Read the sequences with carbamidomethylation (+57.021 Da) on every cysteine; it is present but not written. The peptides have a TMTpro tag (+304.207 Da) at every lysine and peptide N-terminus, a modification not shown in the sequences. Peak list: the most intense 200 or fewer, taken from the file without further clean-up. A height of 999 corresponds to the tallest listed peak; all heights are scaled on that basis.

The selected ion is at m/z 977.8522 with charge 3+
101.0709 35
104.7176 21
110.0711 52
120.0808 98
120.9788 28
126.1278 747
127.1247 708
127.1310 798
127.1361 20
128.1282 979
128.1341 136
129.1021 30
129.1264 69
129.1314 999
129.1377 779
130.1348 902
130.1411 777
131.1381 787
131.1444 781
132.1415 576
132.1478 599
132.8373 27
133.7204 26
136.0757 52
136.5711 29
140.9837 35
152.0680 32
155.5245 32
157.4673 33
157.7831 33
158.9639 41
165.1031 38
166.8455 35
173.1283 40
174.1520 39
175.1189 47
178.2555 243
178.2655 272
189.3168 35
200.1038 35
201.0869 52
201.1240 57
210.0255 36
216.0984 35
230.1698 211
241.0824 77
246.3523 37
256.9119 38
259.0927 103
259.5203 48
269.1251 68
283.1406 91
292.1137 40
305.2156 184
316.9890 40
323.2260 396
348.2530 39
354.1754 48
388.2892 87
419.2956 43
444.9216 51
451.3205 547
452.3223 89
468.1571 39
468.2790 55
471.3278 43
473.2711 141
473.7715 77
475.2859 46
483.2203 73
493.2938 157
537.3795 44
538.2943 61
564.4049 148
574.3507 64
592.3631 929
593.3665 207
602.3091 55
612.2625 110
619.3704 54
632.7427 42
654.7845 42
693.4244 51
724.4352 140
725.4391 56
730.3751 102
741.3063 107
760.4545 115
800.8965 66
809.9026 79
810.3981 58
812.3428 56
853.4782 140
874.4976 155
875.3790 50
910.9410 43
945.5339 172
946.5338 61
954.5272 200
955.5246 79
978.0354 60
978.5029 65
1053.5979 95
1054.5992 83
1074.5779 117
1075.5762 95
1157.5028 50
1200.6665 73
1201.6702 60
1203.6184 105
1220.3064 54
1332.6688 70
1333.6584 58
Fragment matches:
| m/z | ion |
|---|---|
| 451.3205 | y1 |
| 564.4049 | y2 |
| 724.4352 | y3 |
| 853.4782 | y4 |
| 954.5272 | y5 |
| 1053.5979 | y6 |
| 1200.6665 | y7 |
| 493.2938 | b2 |
| 592.3631 | b3 |
| 760.4545 | b5 |
| 874.4976 | b6 |
| 945.5339 | b7 |
| 1074.5779 | b8 |
| 1203.6184 | b9 |
| 1332.6688 | b10 |
| 475.2859 | b2-H2O |
| 574.3507 | b3-H2O |
| 173.1283 | internal TV-CO |
| 200.1038 | internal AQ |
| 201.0869 | internal AE |
| 201.1240 | internal TV |
| 216.0984 | internal QS |
| 241.0824 | internal EE-H2O |
| 259.0927 | internal EE |
| 283.1406 | internal PAN |
| 354.1754 | internal PANA |
| 483.2203 | internal PANAE |
| 612.2625 | internal PANAEE |
| 101.0709 | immonium Q |
| 120.0808 | immonium F |
| 305.2156 | whole tag |
| 126.1278 | reporter |
| 127.1247 | reporter |
| 127.1310 | reporter |
| 127.1361 | reporter |
| 128.1282 | reporter |
| 128.1341 | reporter |
| 129.1264 | reporter |
| 129.1314 | reporter |
| 129.1377 | reporter |
| 130.1348 | reporter |
| 130.1411 | reporter |
| 131.1381 | reporter |
| 131.1444 | reporter |
| 132.1415 | reporter |
| 132.1478 | reporter |
| 452.3223 | y1 iso1 |
| 593.3665 | b3 iso1 |
| 725.4391 | y3 iso1 |
| 946.5338 | b7 iso1 |
| 955.5246 | y5 iso1 |
| 1054.5992 | y6 iso1 |
| 1075.5762 | b8 iso1 |
| 1201.6702 | y7 iso1 |
Interpretation: STVPANAEEEAQSLFVTECIK
Est. probability: 99%
Monoisotopic mass: 2930.5192 Da
Mass error: +5.3 ppm
Bonds covered: 15 of 20
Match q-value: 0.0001
Precursor neutral mass: 2930.535 Da
Residues the ladder does not order: S1-T2, P4-A5, A11-L14

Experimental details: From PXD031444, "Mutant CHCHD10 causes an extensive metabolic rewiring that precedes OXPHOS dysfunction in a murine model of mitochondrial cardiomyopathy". The sample analysed here came from Mus musculus. The sample: material: heart. Peptides were generated by digestion with trypsin. Instrument used: Orbitrap Fusion Lumos. Fragmentation used: HCD.